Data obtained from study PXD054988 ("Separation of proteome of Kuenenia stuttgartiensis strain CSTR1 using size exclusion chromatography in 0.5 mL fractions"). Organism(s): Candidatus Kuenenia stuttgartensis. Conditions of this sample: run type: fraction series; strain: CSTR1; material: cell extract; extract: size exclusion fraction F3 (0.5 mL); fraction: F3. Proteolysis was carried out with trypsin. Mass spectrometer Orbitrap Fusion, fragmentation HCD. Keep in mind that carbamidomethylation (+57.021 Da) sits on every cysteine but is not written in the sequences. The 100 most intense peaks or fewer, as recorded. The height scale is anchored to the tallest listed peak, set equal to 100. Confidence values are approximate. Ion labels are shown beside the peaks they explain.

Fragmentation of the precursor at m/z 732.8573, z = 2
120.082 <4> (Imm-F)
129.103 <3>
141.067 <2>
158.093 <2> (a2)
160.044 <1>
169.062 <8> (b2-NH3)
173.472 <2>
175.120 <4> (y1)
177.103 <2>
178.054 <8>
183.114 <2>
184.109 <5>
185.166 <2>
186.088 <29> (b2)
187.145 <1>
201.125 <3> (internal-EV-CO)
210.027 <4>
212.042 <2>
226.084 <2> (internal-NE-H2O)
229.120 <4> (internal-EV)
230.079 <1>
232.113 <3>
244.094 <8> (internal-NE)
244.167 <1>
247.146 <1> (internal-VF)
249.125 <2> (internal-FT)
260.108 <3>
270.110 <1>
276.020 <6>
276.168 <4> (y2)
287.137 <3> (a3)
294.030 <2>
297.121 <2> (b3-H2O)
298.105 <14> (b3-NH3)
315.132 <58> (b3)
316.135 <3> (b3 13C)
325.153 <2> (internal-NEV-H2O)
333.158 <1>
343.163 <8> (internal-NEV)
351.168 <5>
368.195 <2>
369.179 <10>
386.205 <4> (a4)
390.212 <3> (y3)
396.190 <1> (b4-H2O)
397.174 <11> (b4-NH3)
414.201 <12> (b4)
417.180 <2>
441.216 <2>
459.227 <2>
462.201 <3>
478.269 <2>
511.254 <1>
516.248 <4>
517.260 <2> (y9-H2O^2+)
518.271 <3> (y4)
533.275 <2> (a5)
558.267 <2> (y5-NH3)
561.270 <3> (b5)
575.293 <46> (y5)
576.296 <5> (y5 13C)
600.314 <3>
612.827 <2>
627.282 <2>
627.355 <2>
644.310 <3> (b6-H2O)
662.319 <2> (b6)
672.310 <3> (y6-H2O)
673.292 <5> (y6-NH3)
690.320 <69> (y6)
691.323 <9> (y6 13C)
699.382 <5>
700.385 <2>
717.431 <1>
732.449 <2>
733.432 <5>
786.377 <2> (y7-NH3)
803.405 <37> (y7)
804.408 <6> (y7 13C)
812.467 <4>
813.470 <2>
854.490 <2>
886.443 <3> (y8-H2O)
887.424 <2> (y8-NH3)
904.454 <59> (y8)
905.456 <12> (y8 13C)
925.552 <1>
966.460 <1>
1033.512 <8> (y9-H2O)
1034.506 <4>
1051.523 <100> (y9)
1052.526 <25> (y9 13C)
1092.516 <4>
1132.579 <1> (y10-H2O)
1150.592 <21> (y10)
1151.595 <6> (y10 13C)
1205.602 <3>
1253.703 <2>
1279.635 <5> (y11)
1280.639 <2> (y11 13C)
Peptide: ANEVFTLN(+0.98)GQNTR
Confidence: 0.99
Next best: -
Elemental formula: C61H97N19O23; Precursor error: -0.3 ppm; Protein match: Cytochrome c biogenesis protein (KsCSTR_15050, Q1Q1G8); Protein positions: 215-227; Species: Kuenenia stuttgartiensis; Measured neutral mass: 1463.700 Da; Order not shown by the fragments: A1-N2